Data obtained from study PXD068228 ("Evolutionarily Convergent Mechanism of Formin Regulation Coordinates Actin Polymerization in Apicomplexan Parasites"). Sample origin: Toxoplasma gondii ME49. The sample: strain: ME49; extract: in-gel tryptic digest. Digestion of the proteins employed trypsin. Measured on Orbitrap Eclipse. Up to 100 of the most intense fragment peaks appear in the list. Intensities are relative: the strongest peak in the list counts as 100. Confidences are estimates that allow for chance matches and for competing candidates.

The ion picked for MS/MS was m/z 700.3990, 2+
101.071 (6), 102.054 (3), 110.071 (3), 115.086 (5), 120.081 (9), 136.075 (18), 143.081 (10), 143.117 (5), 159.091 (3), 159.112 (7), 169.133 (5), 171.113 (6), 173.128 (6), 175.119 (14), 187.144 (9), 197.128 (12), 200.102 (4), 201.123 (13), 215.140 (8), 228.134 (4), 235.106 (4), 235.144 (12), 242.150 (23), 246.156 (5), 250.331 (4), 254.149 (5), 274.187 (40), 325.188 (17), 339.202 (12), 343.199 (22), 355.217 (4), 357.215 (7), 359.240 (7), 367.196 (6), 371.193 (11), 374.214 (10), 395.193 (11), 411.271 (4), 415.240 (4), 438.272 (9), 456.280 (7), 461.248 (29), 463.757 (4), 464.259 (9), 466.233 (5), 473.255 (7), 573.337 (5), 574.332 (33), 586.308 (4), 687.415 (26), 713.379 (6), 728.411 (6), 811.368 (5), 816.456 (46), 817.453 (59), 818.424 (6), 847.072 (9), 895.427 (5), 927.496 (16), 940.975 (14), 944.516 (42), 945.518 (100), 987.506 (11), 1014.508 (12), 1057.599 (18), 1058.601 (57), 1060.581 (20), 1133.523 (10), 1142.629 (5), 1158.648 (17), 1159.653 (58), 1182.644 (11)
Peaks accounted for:
m/z 175.12: y1
m/z 246.16: y2
m/z 374.21: y4
m/z 461.25: y5
m/z 574.33: y6
m/z 687.42: y7
m/z 816.46: y8
m/z 944.52: y9
m/z 1057.60: y10
m/z 1158.65: y11
m/z 143.08: b2
m/z 242.15: b3
m/z 343.20: b4
m/z 456.28: b5
m/z 713.38: b7
m/z 927.50: y9-NH3
m/z 463.76: y9-H2O++
m/z 325.19: b4-H2O
m/z 438.27: b5-H2O
m/z 115.09: a2
m/z 200.10: int. GAA
m/z 371.19: int. LQE
m/z 101.07: Imm-Q
m/z 102.05: Imm-E
Peptide call: AAVTLQEIISGAAR [0.99]
Chemical formula: C60H106N18O20
Calculated mass: 1398.7831 Da
Error: +0.3 ppm
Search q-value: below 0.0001
From protein: Transmembrane protein (TGME49_289380, S8F388)
Position in protein: 317-330
Residues the ladder does not order: G11-A12